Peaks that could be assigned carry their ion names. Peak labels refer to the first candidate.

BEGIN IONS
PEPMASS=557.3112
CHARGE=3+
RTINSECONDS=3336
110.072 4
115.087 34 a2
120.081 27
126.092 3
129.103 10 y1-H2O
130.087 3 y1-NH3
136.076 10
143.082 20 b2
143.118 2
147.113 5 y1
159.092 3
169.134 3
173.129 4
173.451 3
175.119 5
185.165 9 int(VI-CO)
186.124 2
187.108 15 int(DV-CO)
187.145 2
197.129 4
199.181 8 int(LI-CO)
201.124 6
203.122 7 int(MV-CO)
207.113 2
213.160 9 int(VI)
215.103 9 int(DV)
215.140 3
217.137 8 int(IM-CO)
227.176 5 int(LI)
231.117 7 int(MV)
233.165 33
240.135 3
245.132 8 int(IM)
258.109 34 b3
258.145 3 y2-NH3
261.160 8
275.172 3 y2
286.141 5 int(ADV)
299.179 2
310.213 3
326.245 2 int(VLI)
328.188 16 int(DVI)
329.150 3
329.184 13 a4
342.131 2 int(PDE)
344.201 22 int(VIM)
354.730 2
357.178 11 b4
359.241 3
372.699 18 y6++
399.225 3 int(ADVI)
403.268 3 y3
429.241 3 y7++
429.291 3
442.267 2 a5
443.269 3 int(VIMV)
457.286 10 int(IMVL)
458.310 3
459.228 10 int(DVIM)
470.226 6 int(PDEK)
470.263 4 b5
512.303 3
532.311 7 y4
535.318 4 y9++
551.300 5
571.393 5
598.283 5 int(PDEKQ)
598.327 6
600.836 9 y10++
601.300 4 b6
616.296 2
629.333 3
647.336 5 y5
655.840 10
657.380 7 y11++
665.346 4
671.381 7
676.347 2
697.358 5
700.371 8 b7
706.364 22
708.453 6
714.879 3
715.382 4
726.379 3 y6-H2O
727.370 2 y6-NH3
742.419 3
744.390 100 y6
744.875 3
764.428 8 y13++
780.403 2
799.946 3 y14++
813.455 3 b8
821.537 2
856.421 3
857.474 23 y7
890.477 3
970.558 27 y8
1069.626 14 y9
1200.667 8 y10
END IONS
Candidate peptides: {"AADVIMVLIPDEKQK": 0.99}
PTMs: none
Calculated mass: 1668.9120 Da
Error: -0.2 ppm
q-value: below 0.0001
Neutral mass: 1668.912 Da

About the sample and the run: Sample details: organism: mouse cecal microbiota; treatment: 100% U-13C glucose labelling; medium: deoxygenated M9 medium with 0.3 g/L sodium thioglycolate; setting: anaerobic incubation. Enzyme used for proteolysis: trypsin. Instrument and fragmentation method: Orbitrap Fusion Lumos, HCD.